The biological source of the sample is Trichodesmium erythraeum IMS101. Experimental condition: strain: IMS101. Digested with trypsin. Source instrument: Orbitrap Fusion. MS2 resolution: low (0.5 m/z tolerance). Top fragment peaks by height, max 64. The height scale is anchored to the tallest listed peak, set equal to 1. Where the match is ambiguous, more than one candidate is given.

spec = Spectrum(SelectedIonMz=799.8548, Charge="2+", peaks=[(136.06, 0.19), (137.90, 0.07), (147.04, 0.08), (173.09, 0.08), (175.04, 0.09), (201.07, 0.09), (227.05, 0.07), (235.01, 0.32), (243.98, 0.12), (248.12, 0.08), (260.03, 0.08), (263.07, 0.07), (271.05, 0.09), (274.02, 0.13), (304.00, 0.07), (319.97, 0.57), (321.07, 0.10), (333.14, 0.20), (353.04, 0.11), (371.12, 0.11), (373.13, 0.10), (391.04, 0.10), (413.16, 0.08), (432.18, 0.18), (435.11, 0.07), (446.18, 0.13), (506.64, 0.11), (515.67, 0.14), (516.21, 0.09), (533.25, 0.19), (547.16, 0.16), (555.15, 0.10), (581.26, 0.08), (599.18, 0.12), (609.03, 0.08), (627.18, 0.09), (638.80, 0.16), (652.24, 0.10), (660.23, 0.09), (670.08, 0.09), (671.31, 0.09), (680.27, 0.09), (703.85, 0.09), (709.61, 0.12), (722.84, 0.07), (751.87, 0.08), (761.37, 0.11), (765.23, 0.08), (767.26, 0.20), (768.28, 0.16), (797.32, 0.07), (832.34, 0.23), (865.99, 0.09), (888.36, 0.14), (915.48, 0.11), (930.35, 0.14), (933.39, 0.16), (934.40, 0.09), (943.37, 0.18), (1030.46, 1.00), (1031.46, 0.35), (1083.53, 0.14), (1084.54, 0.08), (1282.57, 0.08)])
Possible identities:
* DFQDYYSFSLGEK (prob. 99%)
Formula: C74H99N15O25 | Bonds covered: 10 of 12 | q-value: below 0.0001 | Order taken from the database: D1-F2, G11-E12
Peak labels:
| m/z | ion |
|---|---|
| 136.06 | immonium Y |
| 147.04 | y1 |
| 235.01 | a2 |
| 263.07 | b2 |
| 333.14 | y3 |
| 373.13 | b3-H2O |
| 391.04 | b3 |
| 446.18 | y4 |
| 516.21 | y5-NH3 |
| 533.25 | y5 |
| 547.16 | y9^2 |
| 652.24 | b5-NH3 |
| 680.27 | y6 |
| 767.26 | y7 |
| 832.34 | b6 |
| 930.35 | y8 |